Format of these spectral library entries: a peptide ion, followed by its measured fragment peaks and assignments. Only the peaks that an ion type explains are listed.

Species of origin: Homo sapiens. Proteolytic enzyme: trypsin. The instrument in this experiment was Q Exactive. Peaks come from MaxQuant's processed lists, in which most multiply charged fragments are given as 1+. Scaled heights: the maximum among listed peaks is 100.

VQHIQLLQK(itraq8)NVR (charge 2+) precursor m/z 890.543
m/z 110.072 I 19 H immonium,
m/z 112.087 I 1 R-NH3 immonium,
m/z 175.120 I 6 y1+,
m/z 211.109 I 1 b2-NH3+,
m/z 223.156 I 6 int HI-CO,
m/z 228.135 I 2 b2+,
m/z 251.152 I 6 int HI,
m/z 266.126 I 1 int QH,
m/z 274.188 I 1 y2+,
m/z 305.212 I 1 cleaved tag,
m/z 347.184 I 3 b3-H2O+,
m/z 365.195 I 32 b3+,
m/z 379.211 I 4 int QHI,
m/z 388.233 I 3 y3+,
m/z 450.284 I 3 a4+,
m/z 478.280 I 7 b4+,
m/z 492.298 I 1 int HIQL,
m/z 606.338 I 6 b5+,
m/z 691.428 I 1 a6+,
m/z 719.423 I 5 b6+,
m/z 803.501 I 2 b11++,
m/z 820.535 I 5 y4+,
m/z 931.568 I 1 y5-NH3+,
m/z 948.593 I 10 y5+,
m/z 960.568 I 1 b8+,
m/z 1061.678 I 13 y6+,
m/z 1157.738 I 1 y7-NH3+,
m/z 1174.764 I 14 y7+,
m/z 1285.800 I 7 y8-NH3+,
m/z 1302.821 I 35 y8+,
m/z 1415.905 I 20 y9+,
m/z 1535.939 I 4 y10-NH3+,
m/z 1552.964 I 39 y10+,
m/z 1681.021 I 5 y11+,
m/z 1780.094 I 100 precursor+
ID confidence: 0.99